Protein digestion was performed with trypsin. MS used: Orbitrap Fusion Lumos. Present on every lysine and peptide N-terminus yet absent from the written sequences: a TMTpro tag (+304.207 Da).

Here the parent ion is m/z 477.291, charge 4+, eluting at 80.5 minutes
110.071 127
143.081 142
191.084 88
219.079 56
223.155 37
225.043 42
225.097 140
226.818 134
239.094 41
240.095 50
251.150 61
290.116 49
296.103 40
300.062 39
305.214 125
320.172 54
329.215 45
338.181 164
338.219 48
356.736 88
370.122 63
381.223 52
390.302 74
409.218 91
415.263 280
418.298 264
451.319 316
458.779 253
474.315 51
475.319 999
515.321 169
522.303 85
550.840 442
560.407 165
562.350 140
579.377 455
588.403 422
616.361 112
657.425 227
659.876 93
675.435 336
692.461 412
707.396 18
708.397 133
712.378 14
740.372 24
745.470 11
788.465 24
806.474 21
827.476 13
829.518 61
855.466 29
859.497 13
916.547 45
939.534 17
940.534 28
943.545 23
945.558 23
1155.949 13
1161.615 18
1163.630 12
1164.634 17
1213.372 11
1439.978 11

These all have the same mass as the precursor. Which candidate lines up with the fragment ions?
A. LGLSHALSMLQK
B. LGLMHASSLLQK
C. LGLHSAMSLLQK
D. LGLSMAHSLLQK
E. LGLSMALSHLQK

Answer: E
b and y ions matched: 9 for A, 7 for B, 7 for C, 12 for D and 16 for E.

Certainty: confident
Peak identities: imm H at 110.071, internal SM-CO at 191.084, internal SM at 219.079, internal HL-CO at 223.155, internal SH at 225.097, internal HL at 251.150, internal SMA at 290.116, whole tag at 305.214, internal LSH-H2O at 320.172, internal LSH at 338.181, y3-NH3^2 at 338.219, a1 at 390.302, internal ALSH at 409.218, y4^2 at 415.263, b1 at 418.298, y1 at 451.319, y5^2 at 458.779, b2 at 475.319, y6^2 at 515.321, y7^2 at 550.840, a3 at 560.407, y2-NH3 at 562.350, y2 at 579.377, b3 at 588.403, y8^2 at 616.361, b4-H2O at 657.425, y9^2 at 659.876, b4 at 675.435, y3 at 692.461, b5-H2O at 788.465, b5 at 806.474, y4 at 829.518, b6-H2O at 859.497, y5 at 916.547